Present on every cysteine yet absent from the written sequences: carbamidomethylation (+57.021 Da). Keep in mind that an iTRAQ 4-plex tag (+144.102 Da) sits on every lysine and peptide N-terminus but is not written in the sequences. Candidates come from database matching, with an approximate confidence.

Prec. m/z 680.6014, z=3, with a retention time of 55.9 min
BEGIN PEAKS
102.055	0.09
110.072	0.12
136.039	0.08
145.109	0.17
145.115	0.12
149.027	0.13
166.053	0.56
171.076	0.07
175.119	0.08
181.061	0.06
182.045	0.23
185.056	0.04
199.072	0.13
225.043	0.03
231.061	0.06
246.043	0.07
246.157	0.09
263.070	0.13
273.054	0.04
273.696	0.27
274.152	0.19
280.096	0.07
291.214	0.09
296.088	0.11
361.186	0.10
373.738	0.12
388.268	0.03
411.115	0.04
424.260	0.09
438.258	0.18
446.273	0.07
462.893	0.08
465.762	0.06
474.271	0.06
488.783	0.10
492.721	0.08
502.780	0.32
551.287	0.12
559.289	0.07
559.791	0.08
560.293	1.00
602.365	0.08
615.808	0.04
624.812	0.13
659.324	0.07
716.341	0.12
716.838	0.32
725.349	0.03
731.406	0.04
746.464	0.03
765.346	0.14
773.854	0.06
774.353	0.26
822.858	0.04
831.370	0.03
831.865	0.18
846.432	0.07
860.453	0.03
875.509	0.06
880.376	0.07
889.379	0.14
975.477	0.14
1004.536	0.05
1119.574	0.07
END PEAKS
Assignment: ESLKEEDES(ph)DDDNM(ox) (confidence 99%)
PTMs: phosphorylation on S9 and oxidation on M14; Calculated monoisotopic mass: 2038.7806 Da; Matched intensity: 59%; From protein: Proteasome subunit alpha type-3 (Psma3, O70435); Residues: 242-255; Taxon: Mus musculus; Measured neutral mass: 2038.782 Da; Stretches of unproven order: S9-D12
Ions assigned:
BEGIN PEAKS
102.055	0.09 = imm E
110.072	0.12 = unknown
136.039	0.08 = unknown
145.109	0.17 = tag ion
145.115	0.12 = unknown
149.027	0.13 = unknown
166.053	0.56 = y1
171.076	0.07 = unknown
175.119	0.08 = unknown
181.061	0.06 = unknown
182.045	0.23 = unknown
185.056	0.04 = unknown
199.072	0.13 = unknown
225.043	0.03 = unknown
231.061	0.06 = DD internal
246.043	0.07 = unknown
246.157	0.09 = a1
263.070	0.13 = y2-NH3
273.054	0.04 = unknown
273.696	0.27 = unknown
274.152	0.19 = b1
280.096	0.07 = y2
291.214	0.09 = unknown
296.088	0.11 = unknown
361.186	0.10 = b2
373.738	0.12 = b4(2+)
388.268	0.03 = unknown
411.115	0.04 = unknown
424.260	0.09 = unknown
438.258	0.18 = b5(2+)
446.273	0.07 = a3
462.893	0.08 = unknown
465.762	0.06 = unknown
474.271	0.06 = b3
488.783	0.10 = unknown
492.721	0.08 = unknown
502.780	0.32 = b6(2+)
551.287	0.12 = b7-H2O(2+)
559.289	0.07 = unknown
559.791	0.08 = unknown
560.293	1.00 = b7(2+)
602.365	0.08 = SLKE internal
615.808	0.04 = b8-H2O(2+)
624.812	0.13 = b8(2+)
659.324	0.07 = b9-H3PO4(2+)
716.341	0.12 = unknown
716.838	0.32 = b10-H3PO4(2+)
725.349	0.03 = unknown
731.406	0.04 = unknown
746.464	0.03 = b4
765.346	0.14 = unknown
773.854	0.06 = unknown
774.353	0.26 = b11-H3PO4(2+)
822.858	0.04 = unknown
831.370	0.03 = unknown
831.865	0.18 = b12-H3PO4(2+)
846.432	0.07 = unknown
860.453	0.03 = unknown
875.509	0.06 = b5
880.376	0.07 = unknown
889.379	0.14 = unknown
975.477	0.14 = unknown
1004.536	0.05 = b6
1119.574	0.07 = b7
END PEAKS

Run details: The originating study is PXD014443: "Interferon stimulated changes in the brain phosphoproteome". The biological source of the sample is Mus musculus. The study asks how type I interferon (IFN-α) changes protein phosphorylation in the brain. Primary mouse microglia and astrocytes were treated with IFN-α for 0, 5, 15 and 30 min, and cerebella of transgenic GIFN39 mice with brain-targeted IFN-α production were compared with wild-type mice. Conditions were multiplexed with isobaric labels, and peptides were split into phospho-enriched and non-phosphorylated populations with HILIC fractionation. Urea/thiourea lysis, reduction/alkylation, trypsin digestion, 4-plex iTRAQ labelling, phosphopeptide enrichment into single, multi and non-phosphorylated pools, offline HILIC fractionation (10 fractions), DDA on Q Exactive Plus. Experimental condition: material: primary astrocytes; extract: singly phosphorylated peptides; fraction: 2. Proteins were subjected to digestion with trypsin.